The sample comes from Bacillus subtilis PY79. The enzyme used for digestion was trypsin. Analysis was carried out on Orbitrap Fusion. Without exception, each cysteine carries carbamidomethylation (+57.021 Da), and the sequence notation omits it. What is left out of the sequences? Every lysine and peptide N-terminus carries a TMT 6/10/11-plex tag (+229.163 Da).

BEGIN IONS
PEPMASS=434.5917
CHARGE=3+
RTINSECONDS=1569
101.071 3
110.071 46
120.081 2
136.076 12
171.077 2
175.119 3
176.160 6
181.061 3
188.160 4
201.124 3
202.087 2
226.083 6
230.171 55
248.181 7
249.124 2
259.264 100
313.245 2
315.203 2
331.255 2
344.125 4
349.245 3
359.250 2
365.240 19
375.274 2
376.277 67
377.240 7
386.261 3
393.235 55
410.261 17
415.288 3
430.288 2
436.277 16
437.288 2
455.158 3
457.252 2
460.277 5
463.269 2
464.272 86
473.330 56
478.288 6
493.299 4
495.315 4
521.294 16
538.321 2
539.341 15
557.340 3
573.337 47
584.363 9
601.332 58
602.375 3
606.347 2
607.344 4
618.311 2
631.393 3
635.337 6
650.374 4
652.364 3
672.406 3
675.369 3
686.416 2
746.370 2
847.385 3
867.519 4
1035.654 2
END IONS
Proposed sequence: YAHVEPK, 0.99
Modifications: only the fixed ones; Molecular formula: C55[13C]8H98N12[15N]2O15; Monoisotopic mass: 1300.7545 Da; Bonds covered: 6 of 6; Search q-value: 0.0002; Protein: DEAD-box ATP-dependent RNA helicase CshB (cshB, P54475); Location: 207-213; Order not fixed by the main ion series: none
Assigned peaks: 376.277 (y1), 473.330 (y2), 602.375 (y3), 393.235 (b1), 464.272 (b2), 601.332 (b3), 359.250 (y1-17), 584.363 (y3-18), 365.240 (a1), 436.277 (a2), 573.337 (a3), 110.071 (Imm-H), 136.076 (Imm-Y), 230.171 (whole tag)